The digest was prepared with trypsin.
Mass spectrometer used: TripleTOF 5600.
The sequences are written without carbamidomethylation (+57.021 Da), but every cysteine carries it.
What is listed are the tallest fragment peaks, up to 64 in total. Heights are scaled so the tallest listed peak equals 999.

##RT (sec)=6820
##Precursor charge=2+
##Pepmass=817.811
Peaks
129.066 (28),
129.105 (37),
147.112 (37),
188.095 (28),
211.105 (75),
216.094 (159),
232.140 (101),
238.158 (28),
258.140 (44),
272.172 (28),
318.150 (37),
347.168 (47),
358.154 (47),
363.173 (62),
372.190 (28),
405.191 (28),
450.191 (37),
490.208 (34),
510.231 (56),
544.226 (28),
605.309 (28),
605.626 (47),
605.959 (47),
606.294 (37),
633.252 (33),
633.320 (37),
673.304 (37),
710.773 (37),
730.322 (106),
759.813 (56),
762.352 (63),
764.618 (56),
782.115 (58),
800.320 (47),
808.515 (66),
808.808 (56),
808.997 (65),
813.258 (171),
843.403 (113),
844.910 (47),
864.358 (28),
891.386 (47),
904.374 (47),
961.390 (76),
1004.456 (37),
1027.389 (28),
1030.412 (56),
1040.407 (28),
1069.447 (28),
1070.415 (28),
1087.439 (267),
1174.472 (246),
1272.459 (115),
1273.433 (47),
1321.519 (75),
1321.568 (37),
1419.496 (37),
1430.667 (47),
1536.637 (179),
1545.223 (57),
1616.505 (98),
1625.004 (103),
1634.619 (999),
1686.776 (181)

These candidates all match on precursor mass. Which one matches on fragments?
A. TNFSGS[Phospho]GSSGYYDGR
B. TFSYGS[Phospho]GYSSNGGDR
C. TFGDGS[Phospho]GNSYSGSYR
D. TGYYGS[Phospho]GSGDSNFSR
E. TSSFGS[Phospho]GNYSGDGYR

Choice A, TNFSGS[Phospho]GSSGYYDGR. Per candidate, the matched b and y ions number 12 for A, 1 for B, 0 for C, 0 for D and 1 for E.

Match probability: 0.99
Peak annotations: [(232.140, "y2"), (347.168, "y3"), (510.231, "y4"), (673.304, "y5"), (730.322, "y6"), (904.374, "y8"), (961.390, "y9"), (1272.459, "y12"), (1419.496, "y13"), (216.094, "b2"), (363.173, "b3"), (450.191, "b4"), (800.320, "y7-NH3"), (1030.412, "y10-H3PO4"), (1087.439, "y11-H3PO4"), (544.226, "y11-H3PO4(2+)"), (1174.472, "y12-H3PO4"), (1321.568, "y13-H3PO4"), (633.252, "b7-H3PO4"), (864.358, "b10-H3PO4"), (808.808, "prec-H2O(2+)"), (1634.619, "prec")]